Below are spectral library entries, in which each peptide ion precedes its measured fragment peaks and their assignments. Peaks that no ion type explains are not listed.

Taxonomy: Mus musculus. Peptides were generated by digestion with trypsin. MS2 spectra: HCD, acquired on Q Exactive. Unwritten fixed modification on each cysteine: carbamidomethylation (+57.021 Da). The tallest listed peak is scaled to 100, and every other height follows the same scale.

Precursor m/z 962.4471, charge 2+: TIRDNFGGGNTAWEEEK
1. 147.113  54 = y1
2. 159.092  25 = W immonium
3. 187.144  9 = a2
4. 241.081  7 = internal-EE-H2O
5. 258.146  56 = y2-H2O
6. 259.092  7 = internal-EE
7. 276.155  63 = y2
8. 371.241  10 = b3
9. 387.187  38 = y3-H2O
10. 388.137  6 = internal-EEE
11. 405.199  39 = y3
12. 486.271  41 = b4
13. 516.231  31 = y4-H2O
14. 534.244  68 = y4
15. 593.784  6 = b12-H2O^2
16. 600.314  6 = b5
17. 720.323  55 = y5
18. 747.379  13 = b6
19. 751.840  8 = b14-NH3^2
20. 791.368  21 = y6
21. 846.860  10 = y15-NH3^2
22. 855.384  12 = y15^2
23. 861.405  9 = b8
24. 953.446  75 = p-H2O^2
25. 953.940  100 = p-NH3^2
26. 1032.484  30 = b10
27. 1133.538  24 = b11
28. 1177.530  24 = y11
29. 1204.570  90 = b12
30. 1362.660  15 = a13
31. 1390.648  53 = b13
32. 1438.637  9 = y13
33. 1519.690  61 = b14
34. 1648.738  64 = b15
35. 1777.763  37 = b16
How sure: very high

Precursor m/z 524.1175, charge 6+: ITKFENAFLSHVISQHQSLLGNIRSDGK
1. 324.168  25 = internal-SHV
2. 333.157  24 = internal-NAF
3. 338.183  18 = internal-LSH
4. 377.219  22 = internal-TKF
5. 391.159  17 = internal-FEN
6. 423.726  24 = y8^2
7. 437.250  15 = internal-LSHV
8. 462.197  15 = internal-FENA
9. 475.591  23 = y13^3
10. 480.269  38 = y9^2
11. 536.812  16 = y10^2
12. 547.291  20 = y15^3
13. 562.299  18 = y5
14. 580.324  97 = y11^2
15. 584.984  25 = y16^3
16. 585.323  40 = y16^3 iso1
17. 618.004  23 = y17^3
18. 635.352  26 = y12-H2O^2
19. 635.842  48 = b11-H2O^2
20. 644.353  39 = y12^2
21. 663.697  27 = y18^3
22. 675.381  18 = y6
23. 692.706  39 = y19^3
24. 712.883  38 = y13^2
25. 730.396  22 = y20^3
26. 730.734  34 = y20^3 iso1
27. 765.418  20 = b20^3
28. 779.421  21 = y21^3
29. 789.413  19 = y7
30. 820.428  47 = y15^2
31. 829.430  17 = y8-NH3
32. 841.117  25 = y23^3
33. 846.445  100 = y8
34. 876.973  49 = y16^2
35. 926.507  31 = y17^2
36. 959.530  70 = y9
37. 1038.548  33 = y19^2
38. 1072.609  17 = y10
39. 1159.640  52 = y11
How sure: very high

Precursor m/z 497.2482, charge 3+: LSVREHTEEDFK
1. 110.072  17 = H immonium
2. 120.081  33 = F immonium
3. 129.103  93 = y1-H2O
4. 130.087  32 = y1-NH3
5. 147.113  46 = y1
6. 173.129  13 = a2
7. 201.124  10 = b2
8. 203.104  5 = internal-TE-CO
9. 231.099  8 = internal-TE
10. 276.173  10 = y2-H2O
11. 282.180  2 = b3-H2O
12. 294.182  100 = y2
13. 361.702  10 = b6^2
14. 403.223  8 = b7-H2O^2
15. 409.212  5 = y3
16. 412.229  15 = b7^2
17. 467.741  9 = b8-H2O^2
18. 475.172  5 = internal-TEED
19. 476.746  16 = b8^2
20. 491.245  28 = p-H2O^3
21. 532.265  11 = b9-H2O^2
22. 538.250  7 = y4
23. 541.269  13 = b9^2
24. 557.343  2 = a5
25. 585.340  8 = b5
26. 589.777  53 = b10-H2O^2
27. 598.783  82 = b10^2
28. 636.305  2 = y10-H2O^2
29. 645.309  11 = y10^2
30. 667.300  7 = y5
31. 679.821  10 = y11-H2O^2
32. 680.313  9 = y11-NH3^2
33. 688.828  45 = y11^2
34. 722.392  18 = b6
35. 768.344  12 = y6
How sure: very high

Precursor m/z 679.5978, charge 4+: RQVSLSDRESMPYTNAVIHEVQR
1. 216.098  5 = internal-TN
2. 251.151  3 = internal-IH
3. 267.110  2 = internal-HE
4. 303.177  3 = y2
5. 334.678  49 = y5^2
6. 391.220  30 = y6^2
7. 402.248  19 = y3
8. 440.755  10 = y7^2
9. 471.763  3 = b8^2
10. 476.214  3 = internal-PYTN
11. 476.274  3 = y8^2
12. 517.256  3 = b13^3
13. 531.290  47 = y4
14. 550.932  12 = b14^3
15. 579.796  7 = b10^2
16. 583.819  2 = y10^2
17. 588.949  6 = b15^3
18. 612.630  28 = b16^3
19. 636.316  6 = b11-H2O^2
20. 643.992  3 = y16^3
21. 644.328  6 = y16^3 iso1
22. 645.318  73 = b11^2
23. 668.349  100 = y5
24. 675.094  8 = p-H2O^4
25. 675.346  30 = p-NH3^4
26. 675.592  29 = p-NH3^4 iso1
27. 713.879  3 = y12^2
28. 772.044  6 = b20^3
29. 772.381  14 = b20^3 iso1
30. 775.377  50 = b13^2
31. 781.434  90 = y6
32. 786.407  9 = b7
33. 816.894  23 = b14-H2O^2
34. 825.900  32 = b14^2
35. 874.410  18 = b15-NH3^2
36. 880.502  30 = y7
37. 882.925  41 = b15^2
38. 918.441  70 = b16^2
39. 959.458  7 = b17-NH3^2
40. 967.974  62 = b17^2
41. 1024.518  30 = b18^2
42. 1065.576  7 = y9
How sure: very high

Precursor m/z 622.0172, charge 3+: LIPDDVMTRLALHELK
1. 129.102  14 = y1-H2O
2. 130.087  7 = y1-NH3
3. 147.113  11 = y1
4. 185.093  5 = internal-PD-CO
5. 199.181  52 = a2
6. 213.087  8 = internal-PD
7. 215.104  2 = internal-DV
8. 227.176  11 = b2
9. 242.187  2 = y2-H2O
10. 249.099  2 = internal-HE-H2O
11. 251.151  2 = internal-LH
12. 260.197  11 = y2
13. 267.110  2 = internal-HE
14. 328.116  5 = internal-PDD
15. 371.230  5 = y3-H2O
16. 389.238  2 = y3
17. 526.295  2 = y4
18. 546.628  45 = y14^3
19. 606.351  5 = y10^2
20. 639.389  2 = y5
21. 655.886  7 = y11^2
22. 659.271  3 = internal-PDDVMT
23. 713.400  19 = y12^2
24. 770.911  20 = y13^2
25. 819.438  100 = y14^2
How sure: very high

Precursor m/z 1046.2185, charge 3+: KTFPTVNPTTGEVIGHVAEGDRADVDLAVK
1. 230.152  3 = b2
2. 246.181  24 = y2
3. 317.220  14 = y3
4. 359.209  7 = b3-H2O
5. 377.218  26 = b3
6. 412.222  4 = internal-PTVN
7. 430.304  48 = y4
8. 493.784  6 = y9^2
9. 644.402  23 = y6
10. 656.383  5 = b6-H2O
11. 674.394  26 = b6
12. 729.390  6 = y14^2
13. 771.410  5 = b7-NH3
14. 788.433  19 = b7
15. 826.436  16 = y16^2
16. 840.444  14 = b16^2
17. 889.984  15 = b17^2
18. 920.812  42 = y27^3
19. 969.839  46 = y28^3
20. 986.564  17 = y9
21. 988.499  4 = y19-NH3^2
22. 1003.521  16 = y29^3
23. 1025.539  19 = y20^2
24. 1040.218  46 = p-H2O^3
25. 1076.061  13 = b21^2
26. 1158.626  7 = y11
27. 1166.595  5 = y23-NH3^2
28. 1175.111  87 = y23^2
29. 1223.621  7 = y24-NH3^2
30. 1232.138  73 = y24^2
31. 1247.118  22 = b24^2
32. 1273.668  5 = b12
33. 1281.676  7 = y25^2
34. 1287.668  7 = y12
35. 1332.195  17 = y26^2
36. 1354.177  35 = b26^2
37. 1355.702  6 = b13-NH3
38. 1358.701  16 = y13
39. 1372.722  16 = b13
40. 1380.716  100 = y27^2
41. 1410.735  13 = b27^2
42. 1446.249  29 = b28^2
43. 1454.260  11 = y28^2
44. 1457.784  5 = y14
45. 1486.790  5 = b29-H2O^2
46. 1495.784  12 = b29^2
47. 1504.789  19 = y29^2
How sure: very high